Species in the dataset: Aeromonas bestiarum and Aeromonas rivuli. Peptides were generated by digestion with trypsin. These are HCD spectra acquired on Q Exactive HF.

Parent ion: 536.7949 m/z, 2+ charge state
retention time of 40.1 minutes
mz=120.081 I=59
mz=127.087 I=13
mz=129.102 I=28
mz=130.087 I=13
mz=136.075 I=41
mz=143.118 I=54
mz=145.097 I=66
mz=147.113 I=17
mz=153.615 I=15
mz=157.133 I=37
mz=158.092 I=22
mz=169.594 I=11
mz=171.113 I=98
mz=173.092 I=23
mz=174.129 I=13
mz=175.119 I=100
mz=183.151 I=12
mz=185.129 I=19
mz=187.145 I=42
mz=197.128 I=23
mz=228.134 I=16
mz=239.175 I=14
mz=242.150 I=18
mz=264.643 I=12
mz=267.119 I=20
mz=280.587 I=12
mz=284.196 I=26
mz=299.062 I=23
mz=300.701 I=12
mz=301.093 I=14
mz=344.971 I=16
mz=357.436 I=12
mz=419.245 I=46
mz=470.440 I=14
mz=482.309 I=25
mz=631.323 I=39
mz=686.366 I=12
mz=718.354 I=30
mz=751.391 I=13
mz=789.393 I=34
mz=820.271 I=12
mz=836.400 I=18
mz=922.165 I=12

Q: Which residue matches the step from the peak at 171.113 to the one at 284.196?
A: Spacing 113.083 -> leucine or isoleucine (L/I), residue mass 113.084.

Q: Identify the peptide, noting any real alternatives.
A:
1. IGLASPDMIR (prob. 0.99)

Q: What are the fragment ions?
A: y1 +R at 175.119, y3 +MI at 419.245, y5 +PD at 631.323, y6 +S at 718.354, y7 +A at 789.393, b2 +IG at 171.113, b3 +L at 284.196, y1-NH3 at 158.092, a2 at 143.118, int(GLA) at 242.150

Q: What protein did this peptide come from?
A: DNA-directed RNA polymerase subunit beta' (rpoC, A0A081LKY8, Aeromonas caviae), residues 22 to 31 (not unique: other genes encoding it, 3).

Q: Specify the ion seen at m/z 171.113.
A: For m/z 171.113, the assignment is b2: the first 2 residues (IG), charge 1+.

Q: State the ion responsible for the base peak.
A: The peak at m/z 175.119 belongs to y1, i.e. the last residue (R), charge 1+.

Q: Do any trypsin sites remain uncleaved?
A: No.